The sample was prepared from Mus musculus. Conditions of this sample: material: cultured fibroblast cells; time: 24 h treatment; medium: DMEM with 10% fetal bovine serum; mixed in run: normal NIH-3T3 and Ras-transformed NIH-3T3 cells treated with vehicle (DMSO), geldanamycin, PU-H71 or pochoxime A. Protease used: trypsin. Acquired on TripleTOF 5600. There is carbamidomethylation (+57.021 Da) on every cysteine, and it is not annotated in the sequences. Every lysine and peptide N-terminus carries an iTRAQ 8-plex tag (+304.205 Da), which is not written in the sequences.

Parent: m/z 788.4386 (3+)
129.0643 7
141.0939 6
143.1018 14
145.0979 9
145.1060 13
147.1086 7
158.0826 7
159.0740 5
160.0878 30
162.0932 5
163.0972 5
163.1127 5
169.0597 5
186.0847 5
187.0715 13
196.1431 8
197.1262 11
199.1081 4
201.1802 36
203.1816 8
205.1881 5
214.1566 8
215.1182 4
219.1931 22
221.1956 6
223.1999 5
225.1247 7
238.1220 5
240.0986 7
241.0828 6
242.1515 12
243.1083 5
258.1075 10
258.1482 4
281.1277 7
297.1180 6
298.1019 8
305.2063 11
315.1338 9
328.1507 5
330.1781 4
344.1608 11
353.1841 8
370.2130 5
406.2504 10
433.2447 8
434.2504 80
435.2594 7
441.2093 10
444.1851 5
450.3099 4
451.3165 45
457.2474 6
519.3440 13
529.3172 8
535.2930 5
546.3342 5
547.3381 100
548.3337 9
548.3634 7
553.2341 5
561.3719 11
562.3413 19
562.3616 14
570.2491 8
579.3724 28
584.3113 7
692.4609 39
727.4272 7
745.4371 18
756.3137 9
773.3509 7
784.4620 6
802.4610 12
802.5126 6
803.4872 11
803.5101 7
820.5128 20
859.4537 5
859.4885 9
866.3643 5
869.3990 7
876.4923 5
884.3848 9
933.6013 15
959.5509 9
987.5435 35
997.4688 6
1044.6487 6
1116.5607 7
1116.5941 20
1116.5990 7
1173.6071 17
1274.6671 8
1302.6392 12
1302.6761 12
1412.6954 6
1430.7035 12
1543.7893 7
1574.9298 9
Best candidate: ELPTGGQEGEQLQLQK [firm]
Modified residues: only the fixed ones; Error: -0.6 ppm; Intensity explained: 54%; Bond coverage: 14 of 15; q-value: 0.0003; Protein match: Synaptosomal-associated protein 47 (Snap47, Q8R570); Organism: Mus musculus; Observed mass: 2362.294 Da; Stretches of unproven order: P3-T4
Interpreted peaks: 547.3381: b2 | 434.2504: b1 | 451.3165: y1 | 692.4609: y3 | 987.5435: b7 | 579.3724: y2 | 820.5128: y4 | 1116.5941: b8 | 562.3413: y2-NH3 | 745.4371: b4 | 1173.6071: b9 | 933.6013: y5 | 187.0715: int(EG) | 519.3440: a2 | 802.4610: b5 | 1302.6392: b10 | 242.1515: int(QL) | 1430.7035: b11 | 803.4872: y4-NH3 | 441.2093: int(PTGGQ) | 258.1075: int(QE) | 859.4885: b6 | 959.5509: a7 | 570.2491: int(PTGGQE) | 214.1566: int(QL-CO) | 240.0986: int(QE-H2O) | 727.4272: b4-H2O | 1543.7893: b12 | 1412.6954: b11-H2O | 784.4620: b5-H2O | 1044.6487: y6-NH3 | 802.5126: y4-H2O | 243.1083: int(GGQ) | 169.0597: int(EG-H2O) | 199.1081: int(PT)